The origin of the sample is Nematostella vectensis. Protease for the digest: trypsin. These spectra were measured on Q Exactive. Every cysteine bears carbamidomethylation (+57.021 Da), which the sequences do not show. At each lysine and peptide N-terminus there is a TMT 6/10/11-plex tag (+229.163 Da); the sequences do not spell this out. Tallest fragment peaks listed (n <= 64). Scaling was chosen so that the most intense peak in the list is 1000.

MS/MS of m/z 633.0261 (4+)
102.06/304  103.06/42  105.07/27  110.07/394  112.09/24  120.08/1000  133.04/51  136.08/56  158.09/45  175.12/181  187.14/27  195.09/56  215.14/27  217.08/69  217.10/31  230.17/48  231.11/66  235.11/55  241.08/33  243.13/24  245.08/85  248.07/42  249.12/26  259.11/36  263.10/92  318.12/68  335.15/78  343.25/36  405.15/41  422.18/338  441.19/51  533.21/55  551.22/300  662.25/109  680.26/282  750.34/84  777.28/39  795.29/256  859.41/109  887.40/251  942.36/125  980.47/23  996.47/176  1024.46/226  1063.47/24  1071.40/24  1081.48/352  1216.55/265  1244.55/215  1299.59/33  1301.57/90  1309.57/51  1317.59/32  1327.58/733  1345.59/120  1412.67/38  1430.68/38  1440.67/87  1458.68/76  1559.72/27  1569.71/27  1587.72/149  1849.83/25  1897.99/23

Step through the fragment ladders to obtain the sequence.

In neutral form, the 4+ precursor at m/z 633.0261 has a mass of 2528.075 Da.

We read the y series from the C-terminus, starting from water plus a proton (19.018):
y1 175.12: +156.10 = R
y2 335.15: +160.03 = C(+57.02)
y3 422.18: +87.03 = S
y4 551.22: +129.04 = E
y5 680.26: +129.04 = E
y6 795.29: +115.03 = D
y7 942.36: +147.07 = F
y8 1071.40: +129.04 = E
Interval from the last y ion to the full peptide (MH+): 1457.68 = a gap, not read here

Reading from the N-terminal end, the b series starts at a proton (1.007):
b1 343.25: +342.24 = L/I with the terminal +229.16
b(n) 750.34: +407.09 = a gap, not read here
b(n) 887.40: +137.06 = H
b(n) 1024.46: +137.06 = H
b(n) 1081.48: +57.02 = G
b(n) 1244.55: +163.07 = Y
b(n) 1345.59: +101.04 = T
b(n) 1458.68: +113.09 = L/I
b(n) 1587.72: +129.04 = E
b(n) 1849.83: +262.11 = perhaps D + F (order unknown)

From these steps alone: L<407.09>HHGYTLEFDEESCR. Leu and Ile weigh the same, so both are written L.

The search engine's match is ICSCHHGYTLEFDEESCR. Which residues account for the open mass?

C[Carbamidomethyl]SC[Carbamidomethyl] weighs 407.093, for the gap of 407.09.
The whole peptide comes to 2528.072 Da, against 2528.075 measured.

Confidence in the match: 0.99
Annotation: {"175.12": "y1", "335.15": "y2", "422.18": "y3", "551.22": "y4", "680.26": "y5", "795.29": "y6", "942.36": "y7", "1071.40": "y8", "343.25": "b1", "750.34": "b4", "887.40": "b5", "1024.46": "b6", "1081.48": "b7", "1244.55": "b8", "1345.59": "b9", "1458.68": "b10", "1587.72": "b11", "1849.83": "b13", "158.09": "y1-NH3", "318.12": "y2-NH3", "405.15": "y3-NH3", "533.21": "y4-H2O", "662.25": "y5-H2O", "777.28": "y6-H2O", "1063.47": "b7-H2O", "1327.58": "b9-H2O", "1440.67": "b10-H2O", "1569.71": "b11-H2O", "859.41": "a5", "996.47": "a6", "1216.55": "a8", "1430.68": "a10", "1559.72": "a11", "187.14": "TL-CO internal", "195.09": "HG internal", "215.14": "TL internal", "217.08": "ES internal", "235.11": "FD-CO internal", "243.13": "LE internal", "245.08": "DE internal", "248.07": "CS internal", "263.10": "FD internal", "102.06": "imm(E)", "110.07": "imm(H)", "112.09": "imm(R-NH3)", "120.08": "imm(F)", "133.04": "imm(C(cam))", "136.08": "imm(Y)", "230.17": "intact tag"}